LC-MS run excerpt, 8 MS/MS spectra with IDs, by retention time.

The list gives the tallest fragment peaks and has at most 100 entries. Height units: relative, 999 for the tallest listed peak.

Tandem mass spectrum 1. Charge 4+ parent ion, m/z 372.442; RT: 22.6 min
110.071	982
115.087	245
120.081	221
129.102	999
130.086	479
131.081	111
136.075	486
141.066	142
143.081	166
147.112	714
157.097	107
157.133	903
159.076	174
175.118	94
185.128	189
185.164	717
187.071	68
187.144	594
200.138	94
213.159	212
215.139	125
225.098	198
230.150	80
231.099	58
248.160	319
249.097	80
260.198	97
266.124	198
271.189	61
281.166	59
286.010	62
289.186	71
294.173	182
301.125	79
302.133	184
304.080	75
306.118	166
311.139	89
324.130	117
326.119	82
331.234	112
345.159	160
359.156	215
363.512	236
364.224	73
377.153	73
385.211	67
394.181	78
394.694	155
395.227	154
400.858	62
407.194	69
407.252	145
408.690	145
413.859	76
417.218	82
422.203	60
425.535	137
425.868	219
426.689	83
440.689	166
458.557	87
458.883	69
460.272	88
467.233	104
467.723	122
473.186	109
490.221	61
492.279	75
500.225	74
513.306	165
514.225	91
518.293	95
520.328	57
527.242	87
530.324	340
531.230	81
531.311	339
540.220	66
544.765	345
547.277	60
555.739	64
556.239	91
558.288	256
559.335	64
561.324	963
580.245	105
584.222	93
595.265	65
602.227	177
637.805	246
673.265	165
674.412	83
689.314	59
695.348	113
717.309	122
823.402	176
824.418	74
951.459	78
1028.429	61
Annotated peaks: 110.071 imm H | 120.081 imm F | 129.102 y1-H2O | 130.086 y1-NH3 | 136.075 imm Y | 147.112 y1 | 185.164 a2 | 213.159 b2 | 230.150 y2-H2O | 248.160 y2 | 266.124 internal GAH | 306.118 internal GEH-H2O | 324.130 internal GEH | 363.512 y9+++ | 394.181 internal HQGA | 395.227 y3 | 425.535 y11+++ | 458.557 y12+++ | 467.233 y8-H2O++ | 467.723 y8-NH3++ | 544.765 y9++ | 558.288 y4 | 637.805 y11++ | 695.348 y5 | 823.402 y7 | 951.459 y8
Proposed peptides:
  IVGEHQGAHYFTK (confident)
Mods: none; Cleavages seen: 10 of 12

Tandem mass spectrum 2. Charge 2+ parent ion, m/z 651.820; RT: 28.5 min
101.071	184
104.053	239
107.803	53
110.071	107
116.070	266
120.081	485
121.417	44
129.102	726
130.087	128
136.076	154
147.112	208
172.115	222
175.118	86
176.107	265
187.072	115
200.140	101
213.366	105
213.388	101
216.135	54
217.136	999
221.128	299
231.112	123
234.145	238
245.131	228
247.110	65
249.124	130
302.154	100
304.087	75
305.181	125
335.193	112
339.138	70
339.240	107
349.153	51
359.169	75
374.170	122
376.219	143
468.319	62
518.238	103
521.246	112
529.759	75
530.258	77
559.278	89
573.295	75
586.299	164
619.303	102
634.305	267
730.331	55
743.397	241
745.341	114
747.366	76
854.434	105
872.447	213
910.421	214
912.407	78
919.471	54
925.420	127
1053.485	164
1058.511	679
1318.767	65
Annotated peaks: 104.053 imm M | 110.071 imm H | 129.102 y1-H2O | 130.087 y1-NH3 | 147.112 y1 | 217.136 a2 | 245.131 b2 | 302.154 b3 | 335.193 y3 | 521.246 y10-NH3++ | 529.759 y10++ | 530.258 y10++ 13C | 573.295 y5 | 586.299 y11++ | 730.331 b7 | 743.397 y7 | 854.434 y8-H2O | 872.447 y8 | 1058.511 y10
Proposed peptides:
  MLGEEGLTHSTK (confident)
Mods: none; Cleavages seen: 8 of 11

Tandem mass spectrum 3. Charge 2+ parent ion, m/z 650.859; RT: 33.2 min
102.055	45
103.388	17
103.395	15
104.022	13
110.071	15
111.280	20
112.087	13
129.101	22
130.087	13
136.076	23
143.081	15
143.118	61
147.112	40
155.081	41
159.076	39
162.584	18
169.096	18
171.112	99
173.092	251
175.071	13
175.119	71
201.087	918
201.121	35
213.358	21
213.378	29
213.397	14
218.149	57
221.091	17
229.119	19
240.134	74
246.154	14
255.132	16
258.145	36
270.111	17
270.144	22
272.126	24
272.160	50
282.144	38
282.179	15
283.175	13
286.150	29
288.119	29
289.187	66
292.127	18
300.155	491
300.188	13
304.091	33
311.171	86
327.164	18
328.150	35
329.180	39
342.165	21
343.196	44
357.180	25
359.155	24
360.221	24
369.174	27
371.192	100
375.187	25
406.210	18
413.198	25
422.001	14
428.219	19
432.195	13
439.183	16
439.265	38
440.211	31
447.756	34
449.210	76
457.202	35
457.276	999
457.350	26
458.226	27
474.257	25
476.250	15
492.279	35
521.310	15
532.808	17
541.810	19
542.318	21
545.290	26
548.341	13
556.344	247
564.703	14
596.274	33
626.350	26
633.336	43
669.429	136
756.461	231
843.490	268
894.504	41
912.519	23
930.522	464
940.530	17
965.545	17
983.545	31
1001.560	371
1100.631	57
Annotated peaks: 102.055 imm E | 129.101 y1-H2O | 130.087 y1-NH3 | 143.081 internal AA | 143.118 internal VA-CO | 147.112 y1 | 159.076 internal AS | 169.096 internal PA | 171.112 internal VA | 173.092 a2 | 175.071 internal SS | 201.087 b2 | 201.121 y2-NH3 | 218.149 y2 | 229.119 internal EV | 240.134 internal PAA | 258.145 internal VAS | 272.160 a3 | 282.144 b3-H2O | 289.187 y3 | 300.155 b3 | 311.171 internal PAAA | 343.196 y4-NH3 | 360.221 y4 | 371.192 b4 | 375.187 internal SSSI | 440.211 b5-H2O | 457.276 y5 | 458.226 b5 | 492.279 y11-H2O++ | 541.810 y12-H2O++ | 556.344 y6 | 669.429 y7 | 756.461 y8 | 843.490 y9 | 912.519 y10-H2O | 930.522 y10 | 983.545 y11-H2O | 1001.560 y11 | 1100.631 y12
Proposed peptides:
  AEVASSSIVPAAAK (confident)
Mods: none; Cleavages seen: 12 of 13

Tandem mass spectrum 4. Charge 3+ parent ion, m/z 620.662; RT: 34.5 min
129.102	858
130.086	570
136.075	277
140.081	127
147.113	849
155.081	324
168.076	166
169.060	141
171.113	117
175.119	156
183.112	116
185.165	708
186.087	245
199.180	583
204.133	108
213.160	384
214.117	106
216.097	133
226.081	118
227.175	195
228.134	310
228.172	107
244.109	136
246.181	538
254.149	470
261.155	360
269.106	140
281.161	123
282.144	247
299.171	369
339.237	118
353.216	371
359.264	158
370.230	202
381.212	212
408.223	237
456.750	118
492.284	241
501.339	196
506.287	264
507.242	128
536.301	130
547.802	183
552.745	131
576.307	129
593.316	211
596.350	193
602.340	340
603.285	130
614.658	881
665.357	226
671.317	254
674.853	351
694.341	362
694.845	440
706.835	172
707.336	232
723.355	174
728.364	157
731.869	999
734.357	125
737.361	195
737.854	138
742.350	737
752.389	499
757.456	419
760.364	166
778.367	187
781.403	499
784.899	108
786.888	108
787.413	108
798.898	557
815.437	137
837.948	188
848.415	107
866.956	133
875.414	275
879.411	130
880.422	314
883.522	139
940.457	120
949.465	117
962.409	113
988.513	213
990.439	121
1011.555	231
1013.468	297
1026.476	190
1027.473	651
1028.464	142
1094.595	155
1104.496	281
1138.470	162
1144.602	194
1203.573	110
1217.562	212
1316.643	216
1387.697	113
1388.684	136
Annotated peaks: 129.102 y1-H2O | 130.086 y1-NH3 | 136.075 imm Y | 147.113 y1 | 168.076 b2-H2O | 169.060 b2-NH3 | 186.087 b2 | 228.172 y2-H2O | 246.181 y2 | 281.161 b3-H2O | 282.144 b3-NH3 | 299.171 b3 | 359.264 y3 | 381.212 b4-NH3 | 501.339 y5 | 536.301 y10++ | 593.316 y11++ | 614.658 parent-H2O+++ | 671.317 b12-H2O++ | 674.853 y12++ | 706.835 b13-H2O++ | 707.336 b13-NH3++ | 723.355 y13-NH3++ | 731.869 y13++ | 742.350 b14-H2O++ | 781.403 y14++ | 798.898 b15-H2O++ | 837.948 y15++
Proposed peptides:
  QGLVNYNANRNDAALVK (confident)
Mods: none; Cleavages seen: 10 of 16
Probably co-isolated: LNNM(ox)SSGLFGGK, 2+, precursor 620.80. Ions: 204.133 y2 | 228.134 b2 | 261.155 y3 | 408.223 y4 | 665.357 y7 | 752.389 y8 | 1013.468 y10

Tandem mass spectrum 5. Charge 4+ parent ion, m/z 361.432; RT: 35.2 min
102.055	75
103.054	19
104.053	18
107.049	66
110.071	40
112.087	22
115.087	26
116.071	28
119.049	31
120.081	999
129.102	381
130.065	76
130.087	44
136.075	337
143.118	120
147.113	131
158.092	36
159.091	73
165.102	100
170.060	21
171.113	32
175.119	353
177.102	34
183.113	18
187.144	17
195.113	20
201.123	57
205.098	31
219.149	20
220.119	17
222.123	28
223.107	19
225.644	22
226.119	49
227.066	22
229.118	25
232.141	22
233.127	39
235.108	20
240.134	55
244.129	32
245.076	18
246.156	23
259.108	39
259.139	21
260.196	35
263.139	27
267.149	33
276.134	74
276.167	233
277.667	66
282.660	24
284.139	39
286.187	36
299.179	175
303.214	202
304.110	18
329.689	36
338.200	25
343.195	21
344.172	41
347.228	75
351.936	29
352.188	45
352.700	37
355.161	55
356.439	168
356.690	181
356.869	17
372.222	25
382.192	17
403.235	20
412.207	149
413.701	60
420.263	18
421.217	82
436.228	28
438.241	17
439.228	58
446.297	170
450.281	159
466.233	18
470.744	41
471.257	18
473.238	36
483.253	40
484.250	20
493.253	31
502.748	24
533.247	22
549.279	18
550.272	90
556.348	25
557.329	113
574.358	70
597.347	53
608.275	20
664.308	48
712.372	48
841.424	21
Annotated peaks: 102.055 imm E | 112.087 imm R-NH3 | 129.102 b2++ | 136.075 imm Y | 158.092 y1-NH3 | 159.091 imm W | 175.119 y1 | 220.119 y3++ | 259.139 y2-NH3 | 276.167 y2 | 343.195 b5-H2O++ | 403.235 b3-NH3 | 420.263 b3 | 421.217 y3-H2O | 436.228 b7-H2O++ | 439.228 y3 | 502.748 b8++
Proposed peptides:
  KKYPWEGDYTR (confident)
Mods: none; Cleavages seen: 5 of 10

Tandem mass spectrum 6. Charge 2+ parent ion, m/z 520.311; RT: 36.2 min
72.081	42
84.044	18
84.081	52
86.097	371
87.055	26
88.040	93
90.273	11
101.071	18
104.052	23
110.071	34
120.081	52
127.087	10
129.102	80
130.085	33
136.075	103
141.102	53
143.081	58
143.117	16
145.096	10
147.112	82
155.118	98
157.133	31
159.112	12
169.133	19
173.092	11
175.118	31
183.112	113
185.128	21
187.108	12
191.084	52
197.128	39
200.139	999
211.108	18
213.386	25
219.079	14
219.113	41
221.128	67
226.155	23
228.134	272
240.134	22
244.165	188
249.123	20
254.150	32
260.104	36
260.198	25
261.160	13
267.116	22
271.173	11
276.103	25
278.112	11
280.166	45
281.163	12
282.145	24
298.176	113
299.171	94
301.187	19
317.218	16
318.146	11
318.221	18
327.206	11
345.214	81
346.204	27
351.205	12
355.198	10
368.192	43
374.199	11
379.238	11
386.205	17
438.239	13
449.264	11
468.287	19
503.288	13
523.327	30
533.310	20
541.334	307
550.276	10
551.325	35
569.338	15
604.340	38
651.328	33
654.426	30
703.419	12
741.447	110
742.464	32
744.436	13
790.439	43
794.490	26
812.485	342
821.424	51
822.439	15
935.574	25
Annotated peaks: 72.081 imm V | 84.081 imm K-NH3 | 86.097 imm L/I | 87.055 a1 | 129.102 y1-H2O | 130.085 y1-NH3 | 147.112 y1 | 157.133 internal IA-CO | 169.133 internal PV-CO | 185.128 internal IA | 197.128 internal PV | 200.139 a2 | 211.108 b2-NH3 | 226.155 y2-H2O | 228.134 b2 | 244.165 y2 | 271.173 y5++ | 280.166 internal SIP-H2O | 281.163 b3-H2O | 282.145 b3-NH3 | 298.176 internal SIP | 299.171 b3 | 327.206 y3-H2O | 345.214 y3 | 368.192 b4-H2O | 386.205 b4 | 523.327 y5-H2O | 541.334 y5 | 654.426 y6 | 741.447 y7 | 812.485 y8
Proposed peptides:
  NIASIPVTPK (confident)
Mods: none; Cleavages seen: 7 of 9

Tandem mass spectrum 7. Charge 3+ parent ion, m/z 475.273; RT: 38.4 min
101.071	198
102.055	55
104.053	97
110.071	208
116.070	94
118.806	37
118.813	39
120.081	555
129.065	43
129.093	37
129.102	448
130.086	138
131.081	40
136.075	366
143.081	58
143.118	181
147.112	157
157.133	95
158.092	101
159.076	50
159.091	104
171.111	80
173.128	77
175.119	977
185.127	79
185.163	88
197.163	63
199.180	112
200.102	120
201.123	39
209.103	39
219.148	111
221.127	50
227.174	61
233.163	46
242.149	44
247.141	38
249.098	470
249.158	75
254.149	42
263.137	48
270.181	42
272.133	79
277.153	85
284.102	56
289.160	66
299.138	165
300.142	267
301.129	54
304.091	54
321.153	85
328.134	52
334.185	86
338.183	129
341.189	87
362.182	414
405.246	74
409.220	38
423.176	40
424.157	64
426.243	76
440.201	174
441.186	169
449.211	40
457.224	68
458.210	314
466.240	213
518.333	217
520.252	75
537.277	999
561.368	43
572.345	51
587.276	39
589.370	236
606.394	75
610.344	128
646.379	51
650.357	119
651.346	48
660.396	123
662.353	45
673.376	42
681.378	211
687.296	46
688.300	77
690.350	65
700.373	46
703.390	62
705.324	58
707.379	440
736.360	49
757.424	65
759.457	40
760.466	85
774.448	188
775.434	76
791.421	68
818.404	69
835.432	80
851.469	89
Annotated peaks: 101.071 imm Q | 136.075 imm Y | 158.092 y1-NH3 | 175.119 y1 | 242.149 internal GIA | 321.153 y2-NH3 | 338.183 y2 | 405.246 b3 | 449.211 y3-NH3 | 466.240 y3 | 518.333 b4 | 520.252 y4-NH3 | 537.277 y4 | 572.345 b5-NH3 | 589.370 b5 | 650.357 y5 | 690.350 y6-NH3 | 707.379 y6 | 757.424 b7-NH3 | 774.448 b7 | 818.404 y7-NH3 | 835.432 y7
Proposed peptides:
  KYLIAQGIAQYR (confident)
Mods: none; Cleavages seen: 9 of 11

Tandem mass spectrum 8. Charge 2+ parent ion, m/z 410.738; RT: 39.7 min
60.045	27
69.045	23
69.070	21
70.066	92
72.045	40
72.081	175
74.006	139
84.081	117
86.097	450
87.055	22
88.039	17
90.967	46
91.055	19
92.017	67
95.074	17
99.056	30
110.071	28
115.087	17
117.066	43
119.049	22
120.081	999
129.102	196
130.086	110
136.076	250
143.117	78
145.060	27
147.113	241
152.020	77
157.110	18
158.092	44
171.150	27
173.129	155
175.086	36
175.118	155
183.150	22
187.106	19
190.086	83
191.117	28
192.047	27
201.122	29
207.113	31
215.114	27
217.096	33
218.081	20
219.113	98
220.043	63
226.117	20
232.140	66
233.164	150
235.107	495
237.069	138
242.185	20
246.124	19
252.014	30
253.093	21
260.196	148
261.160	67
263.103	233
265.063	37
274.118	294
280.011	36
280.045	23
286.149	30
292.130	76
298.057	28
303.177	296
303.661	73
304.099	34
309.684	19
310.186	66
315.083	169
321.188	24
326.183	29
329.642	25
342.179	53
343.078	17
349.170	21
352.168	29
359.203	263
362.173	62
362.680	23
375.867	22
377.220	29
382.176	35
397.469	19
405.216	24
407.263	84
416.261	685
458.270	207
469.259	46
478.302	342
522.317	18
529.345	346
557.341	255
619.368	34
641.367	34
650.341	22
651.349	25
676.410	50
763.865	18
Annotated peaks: 60.045 imm S | 86.097 imm L/I | 117.066 a2 | 120.081 imm F | 145.060 b2 | 158.092 y1-NH3 | 175.118 y1 | 215.114 y2-NH3 | 232.140 y2 | 274.118 b3-H2O | 286.149 y3-NH3 | 292.130 b3 | 303.177 y3 | 377.220 a4 | 405.216 b4 | 416.261 y4 | 529.345 y5 | 676.410 y6
Proposed peptides:
  GSFLIAGR (confident)
Mods: none; Cleavages seen: 6 of 7

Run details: Origin (species): Maribacter sp. MAR_2009_72. Sample conditions: strain: MAR_2009_72 (DSM 29384); material: cells; medium: HaHa_100V with 0.3 g/L casamino acids; treatment: galactose; dose: 2 g/L; time: harvest at OD600 0.25. Enzymatic digestion was performed using trypsin. Instrument: Q Exactive HF (fragmentation by HCD).